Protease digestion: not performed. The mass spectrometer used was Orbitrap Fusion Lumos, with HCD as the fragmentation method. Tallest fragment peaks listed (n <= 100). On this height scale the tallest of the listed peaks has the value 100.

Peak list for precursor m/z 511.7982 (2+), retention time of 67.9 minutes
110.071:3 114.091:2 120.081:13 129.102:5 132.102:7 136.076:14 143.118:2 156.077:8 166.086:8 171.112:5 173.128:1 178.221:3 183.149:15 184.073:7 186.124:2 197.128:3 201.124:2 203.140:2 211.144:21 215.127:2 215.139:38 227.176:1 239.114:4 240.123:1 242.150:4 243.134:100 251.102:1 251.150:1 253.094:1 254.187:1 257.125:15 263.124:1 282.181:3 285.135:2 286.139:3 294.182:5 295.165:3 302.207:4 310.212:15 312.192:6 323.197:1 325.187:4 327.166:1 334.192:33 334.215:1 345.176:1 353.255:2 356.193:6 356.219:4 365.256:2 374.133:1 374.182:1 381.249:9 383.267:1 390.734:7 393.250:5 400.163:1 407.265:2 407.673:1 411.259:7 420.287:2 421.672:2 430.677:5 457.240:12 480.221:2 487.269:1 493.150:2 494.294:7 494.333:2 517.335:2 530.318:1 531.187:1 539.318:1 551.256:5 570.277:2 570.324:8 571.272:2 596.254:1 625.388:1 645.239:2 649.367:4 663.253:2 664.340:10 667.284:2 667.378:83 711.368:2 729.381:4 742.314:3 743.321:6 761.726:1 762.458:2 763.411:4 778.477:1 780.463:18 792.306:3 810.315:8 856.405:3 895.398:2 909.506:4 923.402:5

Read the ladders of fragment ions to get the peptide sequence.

With m/z 511.7982 and charge 2+, the precursor has a neutral mass of 1021.582 Da.

The y series is read from the C-terminus and starts from water plus a proton (19.018):
y1 156.077: +137.059 = H
y2 257.125: +101.048 = T
y3 356.193: +99.068 = V
y4 457.240: +101.047 = T
y5 570.324: +113.084 = L/I
y6 667.378: +97.054 = P
y7 780.463: +113.085 = L/I
y8 909.506: +129.043 = E
Taking the last y ion from MH+ leaves 113.08 = L/I

Here is the b series, read from the N-terminus and starting from a proton (1.007):
b2 243.134: +242.127 = a gap that fits E + L/I, or K + N (order open)
b3 356.219: +113.085 = L/I

For the matched peptide, LEIPLTVTH, the calculated mass is 1021.581 Da. Telling L from I takes more than these masses.

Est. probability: 99%
Marked peaks:
immonium H 110.07
y1 156.08
internal TV-CO 173.13
internal IP-CO 183.15
internal TV 201.12
internal IP 211.14
a2 215.14
y2-H2O 239.11
b2 243.13
y2 257.13
internal PLT-H2O 294.18
internal PLT 312.19
y6-H2O 2+ 325.19
y6 2+ 334.19
y3 356.19
b3 356.22
y7 2+ 390.73
internal PLTV 411.26
y4 457.24
y5 570.32
y6-H2O 649.37
y6 667.38
y7-H2O 762.46
y7 780.46
y8 909.51